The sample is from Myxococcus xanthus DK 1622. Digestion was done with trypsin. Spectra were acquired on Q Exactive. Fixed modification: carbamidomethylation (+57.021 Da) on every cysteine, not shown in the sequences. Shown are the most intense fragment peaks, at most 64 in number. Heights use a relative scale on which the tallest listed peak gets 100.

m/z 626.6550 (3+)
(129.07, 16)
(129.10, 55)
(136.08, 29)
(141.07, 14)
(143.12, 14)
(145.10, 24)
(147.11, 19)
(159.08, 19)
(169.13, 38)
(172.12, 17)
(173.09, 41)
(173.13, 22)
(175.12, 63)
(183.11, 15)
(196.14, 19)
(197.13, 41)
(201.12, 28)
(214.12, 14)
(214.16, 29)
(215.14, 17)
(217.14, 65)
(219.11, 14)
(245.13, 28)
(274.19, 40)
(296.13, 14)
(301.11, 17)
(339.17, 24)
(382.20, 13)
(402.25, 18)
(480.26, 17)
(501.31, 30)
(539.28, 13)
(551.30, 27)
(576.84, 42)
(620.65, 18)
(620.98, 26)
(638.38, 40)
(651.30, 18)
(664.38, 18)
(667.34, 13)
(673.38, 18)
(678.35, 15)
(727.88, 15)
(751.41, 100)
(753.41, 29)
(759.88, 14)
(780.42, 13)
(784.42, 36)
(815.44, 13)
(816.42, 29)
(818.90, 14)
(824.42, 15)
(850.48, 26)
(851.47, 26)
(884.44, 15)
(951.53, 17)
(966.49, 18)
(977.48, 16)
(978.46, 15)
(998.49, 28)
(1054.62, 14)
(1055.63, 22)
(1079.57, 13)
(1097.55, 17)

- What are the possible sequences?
  1. QLTGHMLVNMDHVQVR (0.99)

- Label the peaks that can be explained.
  175.12 [y1]; 214.16 [a2]; 274.19 [y2]; 296.13 [int(TGH)]; 382.20 [b7-H2O++]; 402.25 [y3]; 501.31 [y4]; 620.65 [p-H2O+++]; 620.98 [p-NH3+++]; 638.38 [y5]; 651.30 [b6-NH3]; 753.41 [y6]; 759.88 [y13-NH3++]; 818.90 [y14++]; 884.44 [y7]; 977.48 [b9-NH3]; 998.49 [y8]; 1097.55 [y9]